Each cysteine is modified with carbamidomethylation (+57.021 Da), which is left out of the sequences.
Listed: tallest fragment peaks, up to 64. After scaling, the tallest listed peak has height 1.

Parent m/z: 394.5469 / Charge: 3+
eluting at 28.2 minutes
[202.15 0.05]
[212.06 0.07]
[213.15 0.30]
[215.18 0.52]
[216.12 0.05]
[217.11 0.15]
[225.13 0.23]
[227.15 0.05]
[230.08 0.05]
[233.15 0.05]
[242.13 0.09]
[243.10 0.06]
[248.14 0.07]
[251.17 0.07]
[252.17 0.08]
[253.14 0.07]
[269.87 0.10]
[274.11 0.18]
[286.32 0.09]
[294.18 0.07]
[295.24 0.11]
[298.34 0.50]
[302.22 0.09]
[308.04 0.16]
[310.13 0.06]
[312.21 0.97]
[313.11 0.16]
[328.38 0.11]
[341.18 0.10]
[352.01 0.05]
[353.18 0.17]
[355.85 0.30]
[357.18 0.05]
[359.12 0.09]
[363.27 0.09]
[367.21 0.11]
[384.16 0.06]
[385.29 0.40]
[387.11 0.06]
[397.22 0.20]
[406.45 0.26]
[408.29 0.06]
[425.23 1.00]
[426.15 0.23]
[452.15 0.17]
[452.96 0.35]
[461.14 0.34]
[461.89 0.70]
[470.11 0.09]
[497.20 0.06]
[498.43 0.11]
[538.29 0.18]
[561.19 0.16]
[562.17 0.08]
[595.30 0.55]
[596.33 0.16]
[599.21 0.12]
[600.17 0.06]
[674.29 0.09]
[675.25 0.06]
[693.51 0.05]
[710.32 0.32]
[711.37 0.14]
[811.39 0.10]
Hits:
- ELQTDGLIHR, probability 0.99
Modified residues: none
Molecular formula: C50H84N16O17
Calculated monoisotopic mass: 1180.6200 Da
Protein match: Uncharacterized HTH-type transcriptional regulator YdzF (ydzF, O31494)
Residues: 60-69
Organism: Bacillus subtilis
Observed mass: 1180.619 Da
Order taken from the database: E1-L2, H9-R10
Peak labels:
[202.15 0.05] "unknown"
[212.06 0.07] "unknown"
[213.15 0.30] "y3^2+"
[215.18 0.52] "a2"
[216.12 0.05] "unknown"
[217.11 0.15] "unknown"
[225.13 0.23] "b2-H2O"
[227.15 0.05] "unknown"
[230.08 0.05] "unknown"
[233.15 0.05] "unknown"
[242.13 0.09] "unknown"
[243.10 0.06] "b2"
[248.14 0.07] "unknown"
[251.17 0.07] "unknown"
[252.17 0.08] "unknown"
[253.14 0.07] "unknown"
[269.87 0.10] "y4^2+"
[274.11 0.18] "unknown"
[286.32 0.09] "unknown"
[294.18 0.07] "unknown"
[295.24 0.11] "unknown"
[298.34 0.50] "y5^2+"
[302.22 0.09] "unknown"
[308.04 0.16] "unknown"
[310.13 0.06] "unknown"
[312.21 0.97] "y2"
[313.11 0.16] "unknown"
[328.38 0.11] "unknown"
[341.18 0.10] "unknown"
[352.01 0.05] "unknown"
[353.18 0.17] "b3-H2O"
[355.85 0.30] "y6^2+"
[357.18 0.05] "unknown"
[359.12 0.09] "unknown"
[363.27 0.09] "unknown"
[367.21 0.11] "unknown"
[384.16 0.06] "unknown"
[385.29 0.40] "unknown"
[387.11 0.06] "unknown"
[397.22 0.20] "unknown"
[406.45 0.26] "y7^2+"
[408.29 0.06] "unknown"
[425.23 1.00] "y3"
[426.15 0.23] "y3 M+1"
[452.15 0.17] "unknown"
[452.96 0.35] "unknown"
[461.14 0.34] "unknown"
[461.89 0.70] "unknown"
[470.11 0.09] "y8^2+"
[497.20 0.06] "unknown"
[498.43 0.11] "unknown"
[538.29 0.18] "y4"
[561.19 0.16] "unknown"
[562.17 0.08] "unknown"
[595.30 0.55] "y5"
[596.33 0.16] "y5 M+1"
[599.21 0.12] "unknown"
[600.17 0.06] "unknown"
[674.29 0.09] "unknown"
[675.25 0.06] "unknown"
[693.51 0.05] "unknown"
[710.32 0.32] "y6"
[711.37 0.14] "y6 M+1"
[811.39 0.10] "y7"

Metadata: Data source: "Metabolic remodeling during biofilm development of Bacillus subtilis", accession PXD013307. The sample under study is from Bacillus subtilis subsp. subtilis NCIB 3610 = ATCC 6051 = DSM 10. Recorded for this sample: strain: NCIB 3610; material: pellicle biofilm cells; time: 32 h. Protease for the digest: trypsin. Fragmentation = HCD. Fragment m/z values are accurate only to about 0.5.